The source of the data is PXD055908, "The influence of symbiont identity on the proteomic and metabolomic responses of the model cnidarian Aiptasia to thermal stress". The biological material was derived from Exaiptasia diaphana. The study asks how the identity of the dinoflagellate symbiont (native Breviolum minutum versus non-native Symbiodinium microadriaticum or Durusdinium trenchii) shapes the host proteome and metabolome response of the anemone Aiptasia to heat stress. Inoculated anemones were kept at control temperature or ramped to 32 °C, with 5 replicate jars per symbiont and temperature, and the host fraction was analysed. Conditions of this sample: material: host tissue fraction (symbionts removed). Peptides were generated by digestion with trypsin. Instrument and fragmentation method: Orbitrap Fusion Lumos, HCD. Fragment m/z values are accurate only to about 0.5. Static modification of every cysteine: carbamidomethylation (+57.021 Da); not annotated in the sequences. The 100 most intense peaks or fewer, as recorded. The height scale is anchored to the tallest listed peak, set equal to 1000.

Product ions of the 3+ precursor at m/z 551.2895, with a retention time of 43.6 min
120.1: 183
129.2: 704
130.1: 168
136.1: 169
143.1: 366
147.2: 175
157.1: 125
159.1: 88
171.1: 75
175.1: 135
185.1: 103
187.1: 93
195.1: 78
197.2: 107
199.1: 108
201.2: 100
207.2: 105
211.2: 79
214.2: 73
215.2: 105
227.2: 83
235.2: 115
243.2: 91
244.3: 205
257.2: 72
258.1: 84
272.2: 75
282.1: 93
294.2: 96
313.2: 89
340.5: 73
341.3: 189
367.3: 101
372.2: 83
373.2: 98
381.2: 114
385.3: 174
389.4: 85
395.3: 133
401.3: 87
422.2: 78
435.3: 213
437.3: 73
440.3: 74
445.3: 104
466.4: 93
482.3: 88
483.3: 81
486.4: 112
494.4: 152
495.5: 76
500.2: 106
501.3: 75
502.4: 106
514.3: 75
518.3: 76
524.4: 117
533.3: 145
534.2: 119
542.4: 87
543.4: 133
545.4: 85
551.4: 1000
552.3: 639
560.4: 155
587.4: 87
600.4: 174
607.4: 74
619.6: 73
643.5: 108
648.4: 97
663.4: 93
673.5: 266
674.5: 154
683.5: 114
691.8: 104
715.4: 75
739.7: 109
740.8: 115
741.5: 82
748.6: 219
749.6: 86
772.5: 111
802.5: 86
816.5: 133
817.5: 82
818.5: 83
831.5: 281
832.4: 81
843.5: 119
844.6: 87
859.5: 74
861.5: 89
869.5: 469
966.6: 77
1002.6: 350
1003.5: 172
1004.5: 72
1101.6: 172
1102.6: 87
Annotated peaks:
129.2: a2+
157.1: b2+
159.1: immonium W
175.1: y1+
367.3: y3-H2O+
385.3: y3+
486.4: y4+
533.3: b6-H2O+
600.4: y5+
648.4: y11++
691.8: y12++
715.4: y6+
748.6: y13++
816.5: y7+
817.5: y7+ M+1
818.5: b8-H2O+
1002.6: y8+
1003.5: y8+ M+1
1101.6: y9+
1102.6: y9+ M+1
Rank 1: GVLSGHVWTDNTPLR, 0.99
Elemental formula: C73H114N22O22
Monoisotopic mass: 1650.8478 Da
Error: -0.7 ppm
Explained intensity: 24%
Organism: Exaiptasia diaphana